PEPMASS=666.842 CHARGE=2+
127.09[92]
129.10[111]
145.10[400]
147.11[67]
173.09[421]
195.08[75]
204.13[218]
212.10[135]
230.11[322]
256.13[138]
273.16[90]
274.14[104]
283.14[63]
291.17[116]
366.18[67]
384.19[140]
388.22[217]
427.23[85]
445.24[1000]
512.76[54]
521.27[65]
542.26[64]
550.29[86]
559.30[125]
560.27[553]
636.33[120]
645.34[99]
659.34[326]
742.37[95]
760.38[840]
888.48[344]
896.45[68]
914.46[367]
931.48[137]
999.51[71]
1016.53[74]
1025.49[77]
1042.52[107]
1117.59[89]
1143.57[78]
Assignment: (carb)-TATQKTVDGPSGK
Confidence in the match: 99%
Alternatives: -
Theoretical neutral mass: 1331.6681 Da | Bonds covered: 11 of 12 | Species: Homo sapiens | Observed mass: 1331.669 Da | Residues whose order the peaks leave open: T1-A2
Peak labels: 129.10 y1-H2O; 145.10 internal-AT-CO; 147.11 y1; 173.09 internal-AT; 204.13 y2; 212.10 internal-TQ-H2O; 230.11 internal-TQ; 273.16 y3-H2O; 274.14 y3-NH3; 291.17 y3; 388.22 y4; 427.23 y5-H2O; 445.24 y5; 512.76 b10-H2O 2+; 542.26 y6-H2O; 550.29 y11-H2O 2+; 559.30 y11 2+; 560.27 y6; 659.34 y7; 742.37 y8-H2O; 760.38 y8; 888.48 y9; 999.51 y10-NH3; 1016.53 y10; 1025.49 b10-NH3; 1042.52 b10; 1117.59 y11

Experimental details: Species of origin: Homo sapiens. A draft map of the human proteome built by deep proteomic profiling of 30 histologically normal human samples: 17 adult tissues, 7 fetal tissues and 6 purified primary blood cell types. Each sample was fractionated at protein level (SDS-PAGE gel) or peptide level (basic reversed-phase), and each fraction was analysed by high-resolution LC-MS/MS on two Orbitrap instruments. Fragmentation: HCD.